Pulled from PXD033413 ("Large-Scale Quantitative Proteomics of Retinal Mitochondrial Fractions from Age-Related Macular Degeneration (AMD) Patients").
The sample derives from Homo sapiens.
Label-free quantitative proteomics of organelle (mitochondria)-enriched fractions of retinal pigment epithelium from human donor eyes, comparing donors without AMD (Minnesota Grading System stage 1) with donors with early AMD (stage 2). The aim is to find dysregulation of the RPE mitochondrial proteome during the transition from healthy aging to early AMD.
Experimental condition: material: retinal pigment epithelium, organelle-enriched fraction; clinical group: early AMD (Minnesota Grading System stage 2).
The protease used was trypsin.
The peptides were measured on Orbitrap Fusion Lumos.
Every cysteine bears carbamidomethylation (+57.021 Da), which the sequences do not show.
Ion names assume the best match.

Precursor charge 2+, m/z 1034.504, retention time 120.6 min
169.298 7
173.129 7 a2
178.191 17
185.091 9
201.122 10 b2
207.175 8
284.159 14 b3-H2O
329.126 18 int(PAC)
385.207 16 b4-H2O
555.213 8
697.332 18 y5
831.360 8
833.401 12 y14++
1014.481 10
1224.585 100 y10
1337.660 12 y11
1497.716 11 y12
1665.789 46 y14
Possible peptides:
1. SLTTPACLPLTTDYFPDR: 90%
Formula: C92H142N22O30S
Explained intensity: 80%
Backbone bonds with an ion: 6 of 17
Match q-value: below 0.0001
Observed mass: 2066.993 Da
Order not fixed by the main ion series: S1-L2, P5-A6, P9-D13, Y14-R18